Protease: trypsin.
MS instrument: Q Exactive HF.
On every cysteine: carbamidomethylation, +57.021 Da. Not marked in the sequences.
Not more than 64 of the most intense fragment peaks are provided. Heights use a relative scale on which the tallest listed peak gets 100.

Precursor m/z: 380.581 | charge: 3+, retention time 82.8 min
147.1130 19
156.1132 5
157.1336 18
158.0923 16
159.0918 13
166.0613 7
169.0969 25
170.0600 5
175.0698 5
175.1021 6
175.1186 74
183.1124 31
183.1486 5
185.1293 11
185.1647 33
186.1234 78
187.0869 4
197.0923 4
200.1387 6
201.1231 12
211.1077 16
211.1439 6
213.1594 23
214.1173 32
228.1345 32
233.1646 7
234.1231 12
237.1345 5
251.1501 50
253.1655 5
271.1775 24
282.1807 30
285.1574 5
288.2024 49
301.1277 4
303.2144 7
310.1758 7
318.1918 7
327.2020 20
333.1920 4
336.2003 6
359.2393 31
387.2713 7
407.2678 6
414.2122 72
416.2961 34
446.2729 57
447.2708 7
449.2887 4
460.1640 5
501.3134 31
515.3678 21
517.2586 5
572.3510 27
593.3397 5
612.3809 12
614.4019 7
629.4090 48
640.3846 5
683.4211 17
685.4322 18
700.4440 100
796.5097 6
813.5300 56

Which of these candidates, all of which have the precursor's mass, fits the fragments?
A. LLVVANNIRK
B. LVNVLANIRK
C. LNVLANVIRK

The answer is C, LNVLANVIRK.

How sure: 99%
Peak identities: 147.11 (y1), 200.14 (a2), 211.11 (b2-17), 228.13 (b2), 285.16 (int ANV), 303.21 (y2), 310.18 (b3-17), 327.20 (b3), 407.27 (y7(2+)), 416.30 (y3), 515.37 (y4), 612.38 (y5-17), 629.41 (y5), 683.42 (y6-17), 700.44 (y6), 796.51 (y7-17), 813.53 (y7)